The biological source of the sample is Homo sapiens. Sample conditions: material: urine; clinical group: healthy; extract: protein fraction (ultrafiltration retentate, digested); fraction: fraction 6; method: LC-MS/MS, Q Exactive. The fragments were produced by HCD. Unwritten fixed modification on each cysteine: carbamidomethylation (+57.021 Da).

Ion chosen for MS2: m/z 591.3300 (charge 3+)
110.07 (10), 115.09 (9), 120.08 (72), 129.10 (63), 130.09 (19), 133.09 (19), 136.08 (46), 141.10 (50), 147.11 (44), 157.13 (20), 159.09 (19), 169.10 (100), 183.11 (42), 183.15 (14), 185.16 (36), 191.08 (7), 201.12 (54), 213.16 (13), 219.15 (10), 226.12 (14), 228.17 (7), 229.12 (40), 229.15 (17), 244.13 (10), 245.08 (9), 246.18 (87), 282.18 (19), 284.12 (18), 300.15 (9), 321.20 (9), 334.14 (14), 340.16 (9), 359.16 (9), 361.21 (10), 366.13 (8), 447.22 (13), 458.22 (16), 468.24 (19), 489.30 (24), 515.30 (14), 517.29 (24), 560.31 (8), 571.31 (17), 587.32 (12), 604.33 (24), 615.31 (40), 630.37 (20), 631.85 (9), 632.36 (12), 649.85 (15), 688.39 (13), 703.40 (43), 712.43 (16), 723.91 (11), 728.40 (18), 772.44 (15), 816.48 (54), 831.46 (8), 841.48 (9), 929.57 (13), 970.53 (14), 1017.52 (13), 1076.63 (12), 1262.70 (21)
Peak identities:
| m/z | ion |
|---|---|
| 147.11 | y1 |
| 246.18 | y2 |
| 361.21 | y3 |
| 489.30 | y4 |
| 604.33 | y5 |
| 703.40 | y6 |
| 816.48 | y7 |
| 929.57 | y8 |
| 1076.63 | y9 |
| 1262.70 | y11 |
| 631.85 | y11²⁺ |
| 688.39 | y12²⁺ |
| 723.91 | y13²⁺ |
| 772.44 | y14²⁺ |
| 515.30 | y14³⁺ |
| 229.12 | b2 |
| 129.10 | y1-H2O |
| 130.09 | y1-NH3 |
| 228.17 | y2-H2O |
| 229.15 | y2-NH3 |
| 201.12 | a2 |
| 282.18 | internal PAI |
| 284.12 | internal DPA |
| 300.15 | internal IGE |
| 334.14 | internal GEF |
| 359.16 | internal DKD |
| 447.22 | internal IGEF |
| 458.22 | internal VDKD |
| 468.24 | internal PAIGE |
| 615.31 | internal PAIGEF |
| 120.08 | F immonium |
| 632.36 | y11²⁺ M+1 |
Leading candidate: LDPAIGEFILVDKDVK, probability 90%
Elemental formula: C82H134N18O25
Bonds covered: 13 of 15
Protein match: Fructose-1,6-bisphosphatase 1 (FBP1, P09467)
Observed mass: 1770.968 Da